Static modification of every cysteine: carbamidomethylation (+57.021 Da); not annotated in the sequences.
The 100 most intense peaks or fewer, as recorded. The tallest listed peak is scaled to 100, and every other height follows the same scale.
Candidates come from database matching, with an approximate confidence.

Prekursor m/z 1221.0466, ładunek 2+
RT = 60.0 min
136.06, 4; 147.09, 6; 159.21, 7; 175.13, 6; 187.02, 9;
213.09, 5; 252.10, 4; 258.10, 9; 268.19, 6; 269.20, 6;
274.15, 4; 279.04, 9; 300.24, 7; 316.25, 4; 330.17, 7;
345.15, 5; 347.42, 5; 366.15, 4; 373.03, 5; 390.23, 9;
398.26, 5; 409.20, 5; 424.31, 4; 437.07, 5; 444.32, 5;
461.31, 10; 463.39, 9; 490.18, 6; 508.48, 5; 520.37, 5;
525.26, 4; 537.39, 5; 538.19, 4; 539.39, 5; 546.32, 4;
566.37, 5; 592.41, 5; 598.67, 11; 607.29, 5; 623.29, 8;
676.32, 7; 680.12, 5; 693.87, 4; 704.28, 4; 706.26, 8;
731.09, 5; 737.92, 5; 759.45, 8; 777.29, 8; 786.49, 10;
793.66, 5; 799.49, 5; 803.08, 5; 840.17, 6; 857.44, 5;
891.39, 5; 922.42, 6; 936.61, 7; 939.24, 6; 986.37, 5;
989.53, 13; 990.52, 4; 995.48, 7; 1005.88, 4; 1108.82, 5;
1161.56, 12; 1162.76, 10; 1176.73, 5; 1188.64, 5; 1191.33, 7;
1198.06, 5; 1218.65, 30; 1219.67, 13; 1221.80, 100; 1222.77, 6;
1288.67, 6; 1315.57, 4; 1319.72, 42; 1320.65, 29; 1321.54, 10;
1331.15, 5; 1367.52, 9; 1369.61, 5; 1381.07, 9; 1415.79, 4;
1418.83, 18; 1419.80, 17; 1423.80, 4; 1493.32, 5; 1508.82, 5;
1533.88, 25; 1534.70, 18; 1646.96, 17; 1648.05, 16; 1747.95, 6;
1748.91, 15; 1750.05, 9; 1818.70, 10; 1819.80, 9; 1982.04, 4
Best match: GEASDYATLDVTGGDYTTYASQR (confidence 0.99)
Mods: none | Chemical formula: C103H153N27O42 | Error: +4.9 ppm | Cleavages seen: 16 of 22 | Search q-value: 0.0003 | From protein: Titin (TTN, Q8WZ42) | Protein's organism: Homo sapiens | Neutral mass: 2440.079 Da
Ion assignments: 136.06 = immonium Y, 159.21 = a2, 175.13 = y1, 187.02 = b2, 258.10 = b3, 345.15 = b4, 390.23 = y3, 444.32 = y4-NH3, 461.31 = y4, 607.29 = y5-NH3, 623.29 = b6, 676.32 = b7-H2O, 777.29 = b8-H2O, 989.53 = y8, 990.52 = y8+i, 995.48 = a10, 1161.56 = y10, 1162.76 = y10+i, 1218.65 = y11, 1219.67 = y11+i, 1319.72 = y12, 1320.65 = y12+i, 1418.83 = y13, 1419.80 = y13+i, 1533.88 = y14, 1534.70 = y14+i, 1646.96 = y15, 1648.05 = y15+i, 1747.95 = y16, 1818.70 = y17, 1819.80 = y17+i, 1982.04 = y18

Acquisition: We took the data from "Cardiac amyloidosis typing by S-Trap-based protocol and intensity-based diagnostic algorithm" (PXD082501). The biological source of the sample is Homo sapiens. The sample was digested using trypsin. Spectra were recorded on Orbitrap Fusion using HCD fragmentation. Low-resolution MS/MS; allow 0.5 m/z on fragment masses.